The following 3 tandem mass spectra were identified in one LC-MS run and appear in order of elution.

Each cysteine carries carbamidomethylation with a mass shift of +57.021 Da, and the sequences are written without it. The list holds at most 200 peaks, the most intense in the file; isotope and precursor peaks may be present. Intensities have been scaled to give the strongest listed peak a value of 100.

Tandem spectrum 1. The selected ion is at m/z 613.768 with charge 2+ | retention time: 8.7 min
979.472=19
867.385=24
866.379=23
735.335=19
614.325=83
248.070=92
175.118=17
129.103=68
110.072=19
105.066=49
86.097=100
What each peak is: 175.118 y1 | 735.335 y8 | 866.379 y9 | 979.472 y10 | 248.070 b2 | 86.097 immonium L/I | 867.385 y9 iso1
Peptide call: SCIMNSGASGSR, high, 90%
Monoisotopic mass: 1225.5180 Da
Explained intensity: 57%
Protein match: Disintegrin and metalloproteinase domain-containing protein 9 (Adam9, Q61072)
Taxon: Mus musculus

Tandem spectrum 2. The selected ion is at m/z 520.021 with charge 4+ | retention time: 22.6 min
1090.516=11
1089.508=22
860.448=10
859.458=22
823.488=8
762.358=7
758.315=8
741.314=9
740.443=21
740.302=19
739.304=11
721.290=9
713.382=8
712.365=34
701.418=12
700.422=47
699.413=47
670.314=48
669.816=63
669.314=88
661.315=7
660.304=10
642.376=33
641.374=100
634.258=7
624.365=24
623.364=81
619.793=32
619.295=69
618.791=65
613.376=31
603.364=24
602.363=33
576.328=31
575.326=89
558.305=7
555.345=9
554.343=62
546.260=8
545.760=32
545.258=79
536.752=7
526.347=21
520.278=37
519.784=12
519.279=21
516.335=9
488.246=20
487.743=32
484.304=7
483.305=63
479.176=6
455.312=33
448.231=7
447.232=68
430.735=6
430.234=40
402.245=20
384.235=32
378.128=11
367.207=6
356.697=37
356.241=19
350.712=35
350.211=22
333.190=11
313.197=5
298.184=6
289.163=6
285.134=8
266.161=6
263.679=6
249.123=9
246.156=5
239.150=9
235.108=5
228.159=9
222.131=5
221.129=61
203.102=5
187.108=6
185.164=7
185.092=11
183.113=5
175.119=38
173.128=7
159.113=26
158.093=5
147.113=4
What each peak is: 175.119 y1 | 246.156 y2 | 333.190 y3 | 447.232 y4 | 575.326 y5 | 356.697 y6^2 | 859.458 y7 | 430.234 y7^2 | 487.743 y8^2 | 1089.508 y9 | 545.258 y9^2 | 618.791 y10^2 | 669.314 y11^2 | 762.358 y13^2 | 313.197 b3 | 384.235 b4 | 483.305 b5 | 554.343 b6 | 641.374 b7 | 740.443 b8 | 158.093 y1-NH3 | 558.305 y5-NH3 | 660.304 y11-H2O^2 | 239.150 b2-NH3 | 367.207 b4-NH3 | 623.364 b7-H2O | 823.488 b9-H2O | 356.241 a4 | 455.312 a5 | 526.347 a6 | 613.376 a7 | 159.113 internal-SV-CO | 187.108 internal-SV | 221.129 internal-TF-CO | 249.123 internal-TF | 266.161 internal-HK | 285.134 internal-FH | 378.128 internal-FDD | 479.176 internal-TFDD | 222.131 internal-TF-CO iso1 | 430.735 y7^2 iso1 | 448.231 y4 iso1 | 484.304 b5 iso1 | 488.246 y8^2 iso1 | 545.760 y9^2 iso1 | 546.260 y9^2 iso2 | 555.345 b6 iso1 | 576.328 y5 iso1 | 619.295 y10^2 iso1 | 619.793 y10^2 iso2 | 624.365 b7-H2O iso1 | 642.376 b7 iso1 | 669.816 y11^2 iso1 | 670.314 y11^2 iso2 | 1090.516 y9 iso1
Peptide call: VRGAVASVTFDDFHKNSAR, very high, 99%
Monoisotopic mass: 2076.0501 Da
Explained intensity: 76%
Protein match: Major vault protein (Mvp, Q9EQK5)
Taxon: Mus musculus

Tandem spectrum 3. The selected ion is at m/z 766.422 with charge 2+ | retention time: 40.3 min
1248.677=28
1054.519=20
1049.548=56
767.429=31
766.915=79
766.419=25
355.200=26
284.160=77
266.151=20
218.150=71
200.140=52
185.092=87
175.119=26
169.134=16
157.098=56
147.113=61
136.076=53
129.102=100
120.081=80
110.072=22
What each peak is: 147.113 y1 | 218.150 y2 | 1049.548 y9 | 1248.677 y11 | 185.092 b2 | 284.160 b3 | 355.200 b4 | 129.102 y1-H2O | 200.140 y2-H2O | 266.151 b3-H2O | 157.098 a2 | 766.419 precursor^2 | 120.081 immonium F
Peptide call: SPVAKDVDLEFLAK, high, 90%
Monoisotopic mass: 1530.8294 Da
Explained intensity: 75%
Protein match: Transitional endoplasmic reticulum ATPase (Vcp, Q01853)
Taxon: Mus musculus

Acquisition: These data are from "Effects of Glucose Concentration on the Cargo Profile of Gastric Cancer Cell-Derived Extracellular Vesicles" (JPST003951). This one is from Mus musculus. The study asks how glucose availability shapes the cargo of extracellular vesicles released by gastric cancer cells. GAN-KP mouse gastric cancer cells were cultured in normal glucose, high glucose or long-term high glucose (a model of chronic diabetes), and EVs from the conditioned media were profiled by proteomics and transcriptomics. Recorded for this sample: strain: GAN-KP gastric cancer cells; material: extracellular vesicles from conditioned medium. Enzyme: trypsin. Spectra were acquired on Q Exactive.